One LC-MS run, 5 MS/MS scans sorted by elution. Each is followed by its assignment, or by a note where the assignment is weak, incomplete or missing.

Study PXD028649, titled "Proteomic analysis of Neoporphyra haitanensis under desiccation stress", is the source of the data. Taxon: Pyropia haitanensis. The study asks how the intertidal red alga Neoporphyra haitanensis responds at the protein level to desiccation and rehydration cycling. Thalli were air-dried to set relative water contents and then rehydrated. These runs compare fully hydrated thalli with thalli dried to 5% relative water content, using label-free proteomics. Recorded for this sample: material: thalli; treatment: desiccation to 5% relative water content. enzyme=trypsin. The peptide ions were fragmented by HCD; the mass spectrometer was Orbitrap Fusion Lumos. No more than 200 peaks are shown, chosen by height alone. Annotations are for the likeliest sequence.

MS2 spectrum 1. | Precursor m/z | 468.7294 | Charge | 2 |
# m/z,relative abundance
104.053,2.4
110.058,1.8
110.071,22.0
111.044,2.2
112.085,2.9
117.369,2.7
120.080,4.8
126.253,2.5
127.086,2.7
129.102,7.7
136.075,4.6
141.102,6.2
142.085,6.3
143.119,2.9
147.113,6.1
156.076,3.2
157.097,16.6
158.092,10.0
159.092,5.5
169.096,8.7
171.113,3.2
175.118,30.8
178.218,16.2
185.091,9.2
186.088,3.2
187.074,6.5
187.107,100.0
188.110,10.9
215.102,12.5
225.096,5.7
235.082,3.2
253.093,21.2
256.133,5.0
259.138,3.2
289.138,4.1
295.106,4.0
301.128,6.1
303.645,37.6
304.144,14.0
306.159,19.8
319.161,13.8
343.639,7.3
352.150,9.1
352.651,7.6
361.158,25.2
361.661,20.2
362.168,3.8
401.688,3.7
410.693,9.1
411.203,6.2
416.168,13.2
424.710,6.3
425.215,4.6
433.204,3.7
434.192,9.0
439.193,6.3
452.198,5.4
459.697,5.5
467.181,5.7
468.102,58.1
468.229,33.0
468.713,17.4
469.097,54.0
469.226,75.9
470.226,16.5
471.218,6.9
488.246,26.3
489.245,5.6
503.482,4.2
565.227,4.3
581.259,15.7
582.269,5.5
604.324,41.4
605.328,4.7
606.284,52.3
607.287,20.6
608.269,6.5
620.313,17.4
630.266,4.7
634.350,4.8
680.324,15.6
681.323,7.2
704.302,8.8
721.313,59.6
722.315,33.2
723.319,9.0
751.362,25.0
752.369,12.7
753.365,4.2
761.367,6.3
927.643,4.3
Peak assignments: 147.11 -> y1; 319.16 -> y3; 434.19 -> y4; 581.26 -> y5; 680.32 -> y6; 751.36 -> y7; 424.71 -> y8++; 185.09 -> b2; 129.10 -> y1-H2O; 157.10 -> a2; 468.23 -> precursor++; 120.08 -> imm(F); 425.22 -> y8++ M+1; 681.32 -> y6 M+1; 752.37 -> y7 M+1
Peptide call: SPAVFDGDK isolated at M+1 (probable)

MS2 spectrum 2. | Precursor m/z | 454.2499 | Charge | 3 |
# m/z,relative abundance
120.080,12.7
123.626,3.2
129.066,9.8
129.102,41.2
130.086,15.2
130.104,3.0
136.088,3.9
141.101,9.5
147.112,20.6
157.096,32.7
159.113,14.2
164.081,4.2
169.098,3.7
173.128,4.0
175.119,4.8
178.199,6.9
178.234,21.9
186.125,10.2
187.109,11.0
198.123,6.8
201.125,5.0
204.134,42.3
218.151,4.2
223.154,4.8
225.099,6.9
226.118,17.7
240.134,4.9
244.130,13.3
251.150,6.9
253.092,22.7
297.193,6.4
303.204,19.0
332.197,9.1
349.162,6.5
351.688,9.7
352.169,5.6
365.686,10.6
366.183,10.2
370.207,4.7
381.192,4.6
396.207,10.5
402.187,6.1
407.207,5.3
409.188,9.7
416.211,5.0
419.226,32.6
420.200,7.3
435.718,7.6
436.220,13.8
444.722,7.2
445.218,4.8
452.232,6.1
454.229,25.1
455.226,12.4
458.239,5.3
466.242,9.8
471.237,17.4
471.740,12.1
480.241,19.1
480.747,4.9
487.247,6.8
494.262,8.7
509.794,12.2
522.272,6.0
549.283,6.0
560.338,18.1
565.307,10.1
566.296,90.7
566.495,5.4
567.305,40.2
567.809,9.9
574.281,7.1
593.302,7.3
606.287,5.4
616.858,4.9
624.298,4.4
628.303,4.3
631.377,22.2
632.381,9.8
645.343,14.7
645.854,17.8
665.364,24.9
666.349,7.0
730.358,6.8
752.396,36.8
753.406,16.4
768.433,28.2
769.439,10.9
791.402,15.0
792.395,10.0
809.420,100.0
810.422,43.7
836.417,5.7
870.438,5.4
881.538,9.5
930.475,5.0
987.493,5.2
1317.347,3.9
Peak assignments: 147.11 -> y1; 204.13 -> y2; 303.20 -> y3; 560.34 -> y6; 631.38 -> y7; 768.43 -> y8; 881.54 -> y9; 509.79 -> y10++; 645.34 -> y13++; 129.07 -> b2; 593.30 -> b6; 730.36 -> b7; 365.69 -> b7++; 480.24 -> b10++; 129.10 -> y1-H2O; 130.09 -> y1-NH3; 186.13 -> y2-H2O; 187.11 -> y2-NH3; 471.24 -> b10-H2O++; 565.31 -> a6; 130.10 -> y1-H2O M+1; 471.74 -> b10-H2O++ M+1; 480.75 -> b10++ M+1; 632.38 -> y7 M+1; 769.44 -> y8 M+1
Peptide call: AGVDHIHAGTVVGK (secure)

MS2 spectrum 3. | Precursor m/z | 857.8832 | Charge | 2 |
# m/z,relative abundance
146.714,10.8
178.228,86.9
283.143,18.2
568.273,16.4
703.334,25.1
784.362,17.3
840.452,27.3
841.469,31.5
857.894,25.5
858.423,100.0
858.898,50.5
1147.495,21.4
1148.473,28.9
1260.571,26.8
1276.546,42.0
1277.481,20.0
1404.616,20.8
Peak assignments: 1147.50 -> y10; 1276.55 -> y11; 1404.62 -> y12; 784.36 -> y13++; 568.27 -> b4; 283.14 -> a2; 857.89 -> precursor++
Peptide call: FYKEETANDTEFAK with a sodium ion in place of a proton (+21.982 Da); the site is not settled (uncertain)

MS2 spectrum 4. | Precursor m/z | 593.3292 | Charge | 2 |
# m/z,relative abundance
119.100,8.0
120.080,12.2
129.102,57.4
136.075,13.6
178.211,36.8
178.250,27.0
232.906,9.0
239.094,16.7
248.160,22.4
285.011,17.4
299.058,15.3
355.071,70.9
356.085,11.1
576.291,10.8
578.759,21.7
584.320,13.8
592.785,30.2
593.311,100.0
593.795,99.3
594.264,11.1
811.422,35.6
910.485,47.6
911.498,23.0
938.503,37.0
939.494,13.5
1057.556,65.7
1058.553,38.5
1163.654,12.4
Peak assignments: 248.16 -> y2; 811.42 -> y7; 910.49 -> y8; 1057.56 -> y9; 938.50 -> b8; 129.10 -> y1-H2O; 584.32 -> precursor-H2O++; 120.08 -> imm(F); 1058.55 -> y9 M+1
Peptide call: KFVVIVDDTK and a sodium ion in place of a proton (+21.982 Da), position not fixed by the fragments (uncertain)

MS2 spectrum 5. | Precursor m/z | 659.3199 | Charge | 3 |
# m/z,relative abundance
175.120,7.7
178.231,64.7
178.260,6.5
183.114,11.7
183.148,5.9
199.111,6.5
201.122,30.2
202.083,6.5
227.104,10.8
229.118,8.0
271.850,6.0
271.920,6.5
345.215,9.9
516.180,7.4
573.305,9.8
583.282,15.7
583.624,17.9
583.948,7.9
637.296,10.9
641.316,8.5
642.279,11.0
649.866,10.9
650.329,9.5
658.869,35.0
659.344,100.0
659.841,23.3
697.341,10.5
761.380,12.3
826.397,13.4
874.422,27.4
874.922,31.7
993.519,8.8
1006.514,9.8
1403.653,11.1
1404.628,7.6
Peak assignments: 345.22 -> y3; 573.31 -> y5; 761.38 -> y14++; 874.42 -> y16++; 583.28 -> y16+++; 229.12 -> b2; 1403.65 -> b13; 201.12 -> a2; 874.92 -> y16++ M+1
Peptide call: EVPEELQGGPTPFPMPTK with a sodium ion in place of a proton (+21.982 Da) (unlocalised) (uncertain)